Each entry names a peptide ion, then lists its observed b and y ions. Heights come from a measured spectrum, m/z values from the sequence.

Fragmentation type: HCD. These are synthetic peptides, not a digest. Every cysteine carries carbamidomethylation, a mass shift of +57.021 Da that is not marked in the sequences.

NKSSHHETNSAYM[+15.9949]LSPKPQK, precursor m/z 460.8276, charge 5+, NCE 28
peak 554.297 100 y9++
peak 561.750 69 b10++
peak 518.234 60 b9++
peak 461.212 48 b8++
peak 472.765 46 y8++
peak 597.372 30 y5
peak 372.224 26 y3
peak 684.404 26 y6
peak 797.488 23 y7
peak 369.867 23 y9+++
peak 597.268 21 b11++
peak 342.706 10 y6++
peak 374.836 9 b10+++
peak 399.248 9 y7++
peak 147.113 9 y1
peak 410.688 8 b7++
peak 345.825 7 b9+++
peak 633.332 6 y11++
peak 299.190 6 y5++
peak 678.800 5 b12++
peak 243.145 3 b2
peak 346.167 3 b6++
peak 275.171 2 y2
peak 500.319 2 y4
peak 307.811 2 b8+++
peak 417.209 2 b4
peak 315.513 2 y8+++

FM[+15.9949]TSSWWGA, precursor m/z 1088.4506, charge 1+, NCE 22
peak 942.381 100 b7
peak 756.302 68 b6
peak 794.347 23 y7
peak 999.403 22 b8
peak 519.235 22 y4
peak 295.111 10 b2
peak 333.156 10 y3
peak 570.223 9 b5
peak 483.191 9 b4
peak 396.159 8 b3
peak 606.267 6 y5

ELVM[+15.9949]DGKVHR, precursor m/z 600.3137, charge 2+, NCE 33
peak 711.390 100 y6
peak 243.134 78 b2
peak 596.363 76 y5
peak 479.250 63 y8++
peak 858.425 53 y7
peak 175.119 48 y1
peak 429.716 47 y7++
peak 312.178 29 y2
peak 411.246 20 y3
peak 342.202 19 b3
peak 957.493 17 y8
peak 535.792 16 y9++
peak 356.198 14 y6++
peak 298.685 10 y5++
peak 539.341 8 y4
peak 489.238 4 b4
peak 604.265 3 b5
peak 1025.508 3 b9

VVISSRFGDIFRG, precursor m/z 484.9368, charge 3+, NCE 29
peak 627.833 100 y11++
peak 571.291 26 y10++
peak 677.367 14 y12++
peak 199.144 12 b2
peak 492.293 5 y4
peak 527.775 3 y9++
peak 811.410 1 y7
peak 664.341 1 y6
peak 379.209 1 y3
peak 312.228 1 b3
peak 607.320 1 y5
peak 484.259 1 y8++
peak 232.140 1 y2
peak 399.260 1 b4

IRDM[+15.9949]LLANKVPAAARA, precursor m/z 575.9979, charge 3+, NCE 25
peak 556.320 100 y6
peak 585.837 76 b10++
peak 278.664 11 y6++
peak 655.389 10 y7
peak 536.303 9 b9++
peak 943.503 6 b8
peak 829.460 6 b7
peak 758.423 6 b6
peak 1071.598 4 b9
peak 328.198 4 y7++
peak 645.339 2 b5
peak 1170.666 2 b10
peak 459.267 2 y5
peak 783.484 1 y8
peak 449.267 1 y9++
peak 392.245 1 y8++
peak 634.363 1 b11++
peak 897.526 1 y9
peak 379.715 1 b6++
peak 385.219 1 b3
peak 472.255 1 b8++
peak 484.785 1 y10++
peak 388.230 1 y4
peak 532.255 1 b4
peak 270.192 1 b2
peak 968.564 1 y10
peak 671.387 1 y13++
peak 323.173 1 b5++
peak 705.400 1 b13++
peak 415.234 1 b7++
peak 669.882 1 b12++
peak 728.901 1 y14++
peak 246.156 1 y2

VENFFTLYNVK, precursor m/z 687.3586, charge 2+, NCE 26
peak 884.488 100 y7
peak 1145.599 75 y9
peak 737.419 69 y6
peak 229.118 59 b2
peak 343.161 42 b3
peak 1031.556 36 y8
peak 523.287 28 y4
peak 636.372 24 y5
peak 360.224 16 y3
peak 490.230 14 b4
peak 1274.642 10 y10
peak 147.113 7 y1
peak 246.181 5 y2
peak 573.303 4 y9++
peak 637.298 3 b5
peak 637.824 2 y10++
peak 516.282 1 y8++
peak 1014.493 1 b8
peak 851.430 1 b7
peak 442.747 1 y7++
peak 1227.604 1 b10

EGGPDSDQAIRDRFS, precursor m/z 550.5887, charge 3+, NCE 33
peak 655.310 100 y11++
peak 597.797 95 y10++
peak 496.767 41 y8++
peak 554.281 31 y9++
peak 703.837 24 y12++
peak 732.347 17 y13++
peak 760.858 13 y14++
peak 432.738 6 y7++
peak 409.219 6 y3
peak 187.071 3 b2
peak 397.219 2 y6++
peak 340.677 2 y5++
peak 524.246 2 y4
peak 244.093 2 b3
peak 253.118 1 y2
peak 106.050 1 y1
peak 543.205 1 b6
peak 680.347 1 y5

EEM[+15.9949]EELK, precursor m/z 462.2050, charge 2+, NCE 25
peak 518.282 100 y4
peak 147.113 99 y1
peak 260.197 91 y2
peak 333.162 71 y5++
peak 665.317 69 y5
peak 389.239 52 y3
peak 259.092 19 b2
peak 406.128 15 b3
peak 397.684 7 y6++
peak 794.360 6 y6
peak 664.213 3 b5
peak 535.170 1 b4

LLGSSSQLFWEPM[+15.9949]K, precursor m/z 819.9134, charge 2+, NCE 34
peak 391.201 100 y3
peak 227.175 33 b2
peak 147.113 16 y1
peak 853.391 14 y6
peak 520.244 12 y4
peak 284.197 11 b3
peak 294.148 10 y2
peak 706.323 10 y5
peak 966.475 10 y7
peak 673.352 6 b7
peak 1181.566 6 y9
peak 786.436 5 b8
peak 1412.651 4 y12

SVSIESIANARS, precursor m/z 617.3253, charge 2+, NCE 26
peak 847.427 100 y8
peak 518.268 93 y5
peak 718.384 85 y7
peak 1047.543 70 y10
peak 187.108 61 b2
peak 274.140 41 b3
peak 447.231 35 y4
peak 631.352 30 y6
peak 960.511 20 y9
peak 524.275 13 y10++
peak 516.266 11 b5
peak 387.224 10 b4
peak 333.188 10 y3
peak 424.217 8 y8++
peak 262.151 8 y2
peak 480.759 6 y9++
peak 603.298 5 b6
peak 564.804 4 b11++
peak 787.420 1 b8
peak 716.383 1 b7
peak 573.809 1 y11++
peak 972.500 1 b10
peak 901.463 1 b9
peak 106.050 1 y1
peak 359.696 1 y7++

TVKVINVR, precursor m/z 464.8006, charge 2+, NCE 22
peak 364.742 100 y6++
peak 600.383 41 y5
peak 728.478 41 y6
peak 501.314 24 y4
peak 201.123 16 b2
peak 428.287 10 b4
peak 414.277 6 y7++
peak 329.218 5 b3
peak 388.230 4 y3
peak 175.119 3 y1
peak 541.371 2 b5
peak 274.187 1 y2

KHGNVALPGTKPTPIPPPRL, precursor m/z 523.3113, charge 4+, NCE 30
peak 579.361 100 y5
peak 685.911 71 y13++
peak 290.184 46 y5++
peak 720.415 36 b7
peak 360.711 32 b7++
peak 607.331 24 b6
peak 482.309 24 y4
peak 304.169 18 b6++
peak 651.370 17 b13++
peak 132.102 13 y1
peak 987.599 11 y9
peak 756.438 10 b15++
peak 457.610 7 y13+++
peak 742.453 7 y14++
peak 637.385 5 y12++
peak 536.294 4 b5
peak 789.498 4 y7
peak 385.256 4 y3
peak 241.658 3 y4++
peak 409.238 3 b8++
peak 466.933 3 b14+++
peak 699.896 2 b14++
peak 558.350 2 y10++
peak 268.651 2 b5++
peak 266.161 2 b2
peak 488.272 2 b10++
peak 874.489 1 b9
peak 437.748 1 b9++

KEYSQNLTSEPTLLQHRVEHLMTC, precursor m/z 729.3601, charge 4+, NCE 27
peak 179.048 100 y1
peak 867.943 83 y14++
peak 975.980 34 y16++
peak 1026.504 30 y17++
peak 750.342 26 b6
peak 578.964 17 y14+++
peak 863.426 14 b7
peak 482.740 13 b8++
peak 280.096 9 y2
peak 819.416 9 y13++
peak 375.674 8 b6++
peak 1180.548 8 b10
peak 636.299 8 b5
peak 432.217 7 b7++
peak 932.464 6 y15++
peak 712.350 6 y11++
peak 964.473 6 b8
peak 768.892 5 y12++
peak 411.137 5 y3
peak 835.435 4 b21+++
peak 421.208 3 b3

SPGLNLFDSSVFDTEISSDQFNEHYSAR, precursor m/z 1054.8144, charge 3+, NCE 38
peak 242.114 100 b3
peak 633.310 97 y5
peak 175.119 88 y1
peak 1440.614 79 y12
peak 496.251 79 y4
peak 333.188 61 y3
peak 1151.523 61 y9
peak 876.396 54 y7
peak 185.092 53 b2
peak 1023.464 51 y8
peak 469.241 36 b5
peak 1353.582 34 y11
peak 582.325 33 b6
peak 762.353 32 y6
peak 355.198 25 b4
peak 844.420 24 b8
peak 1266.550 23 y10
peak 729.393 14 b7